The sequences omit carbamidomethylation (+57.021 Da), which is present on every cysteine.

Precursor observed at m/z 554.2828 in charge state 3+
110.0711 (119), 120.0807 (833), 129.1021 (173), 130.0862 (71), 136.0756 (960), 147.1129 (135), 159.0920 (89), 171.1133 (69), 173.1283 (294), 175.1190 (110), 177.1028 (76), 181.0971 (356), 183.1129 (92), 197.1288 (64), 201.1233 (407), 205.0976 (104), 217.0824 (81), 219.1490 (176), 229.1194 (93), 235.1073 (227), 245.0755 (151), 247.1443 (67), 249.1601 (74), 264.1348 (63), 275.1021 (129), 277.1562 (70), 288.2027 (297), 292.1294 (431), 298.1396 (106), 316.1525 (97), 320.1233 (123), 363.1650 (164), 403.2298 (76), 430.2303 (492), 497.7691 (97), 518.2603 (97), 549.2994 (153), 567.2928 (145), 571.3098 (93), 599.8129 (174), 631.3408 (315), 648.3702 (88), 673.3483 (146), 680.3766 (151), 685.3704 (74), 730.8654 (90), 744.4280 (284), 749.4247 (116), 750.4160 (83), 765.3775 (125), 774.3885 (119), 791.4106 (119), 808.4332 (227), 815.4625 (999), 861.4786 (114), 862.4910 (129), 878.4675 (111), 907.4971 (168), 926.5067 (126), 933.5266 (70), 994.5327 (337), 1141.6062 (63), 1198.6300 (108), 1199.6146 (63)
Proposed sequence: LSDFGFSVQLHPGEK, 99%
Modified residues: none
Precursor mass error: +0.5 ppm
Explained intensity: 46%
Precursor neutral mass: 1659.827 Da
Peak identities:
120.08	imm(F)
430.23	y4
201.12	b2
994.53	y9
173.13	a2
235.11	int FS
808.43	y7
599.81	y11²⁺
129.10	y1-H2O
907.50	y8
680.38	y6
673.35	y12²⁺
567.29	y5
147.11	y1
765.38	y14-H2O²⁺
320.12	int DFG
774.39	y14²⁺
110.07	imm(H)
791.41	y7-NH3
1198.63	y11
298.14	b3-H2O
205.10	int FG
497.77	y9²⁺
316.15	b3
571.31	y10²⁺
183.11	b2-H2O
730.87	y13²⁺
177.10	int FG-CO
130.09	y1-NH3
1141.61	y10
Likely also present: YQAILDDLR (2+, m/z 553.79): y1 175.12, y2 288.20, b2 292.13, b3 363.17, y3 403.23, y4 518.26, y5 631.34, y6 744.43, y7 815.46

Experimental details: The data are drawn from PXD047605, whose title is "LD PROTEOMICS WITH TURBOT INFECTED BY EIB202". The biological material was derived from Scophthalmus maximus. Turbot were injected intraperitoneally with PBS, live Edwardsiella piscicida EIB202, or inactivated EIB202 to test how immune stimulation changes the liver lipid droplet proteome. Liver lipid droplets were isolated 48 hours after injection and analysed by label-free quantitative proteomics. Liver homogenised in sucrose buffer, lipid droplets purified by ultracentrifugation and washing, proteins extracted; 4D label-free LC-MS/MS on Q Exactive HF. Conditions of this sample: material: liver lipid droplets; time: 48 hours post-injection; treatment: PBS injection (control). Proteins were proteolysed with trypsin. Acquired on Q Exactive HF with HCD.